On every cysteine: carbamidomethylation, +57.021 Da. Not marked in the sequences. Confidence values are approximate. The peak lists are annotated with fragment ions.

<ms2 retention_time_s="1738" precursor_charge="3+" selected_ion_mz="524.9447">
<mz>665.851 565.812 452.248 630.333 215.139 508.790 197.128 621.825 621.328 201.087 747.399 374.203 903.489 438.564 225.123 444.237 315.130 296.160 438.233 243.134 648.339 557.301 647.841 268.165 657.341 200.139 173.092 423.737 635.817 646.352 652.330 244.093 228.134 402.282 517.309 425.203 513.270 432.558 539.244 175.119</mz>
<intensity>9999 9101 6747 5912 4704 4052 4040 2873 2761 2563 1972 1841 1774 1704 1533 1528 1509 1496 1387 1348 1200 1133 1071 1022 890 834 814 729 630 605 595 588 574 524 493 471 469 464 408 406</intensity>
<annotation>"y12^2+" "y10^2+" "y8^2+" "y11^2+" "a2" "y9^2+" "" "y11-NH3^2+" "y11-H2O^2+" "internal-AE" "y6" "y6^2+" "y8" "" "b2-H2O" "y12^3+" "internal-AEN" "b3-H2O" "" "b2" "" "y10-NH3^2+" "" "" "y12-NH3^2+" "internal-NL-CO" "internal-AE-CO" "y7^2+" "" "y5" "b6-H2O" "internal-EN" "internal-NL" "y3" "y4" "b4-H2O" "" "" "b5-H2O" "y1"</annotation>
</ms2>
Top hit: ELAENLGVTEDKVR
Match confidence: near certain
Close rivals: none
Modifications: none
Calculated monoisotopic mass: 1571.8155 Da
Mass error: -2.1 ppm
Cleavages seen: 11 of 13
Precursor neutral mass: 1571.812 Da
Order taken from the database: E1-L2, K12-V13

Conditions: Conditions of this sample: run type: standard. The technique used to fragment the peptides was HCD. Source: synthetic peptides.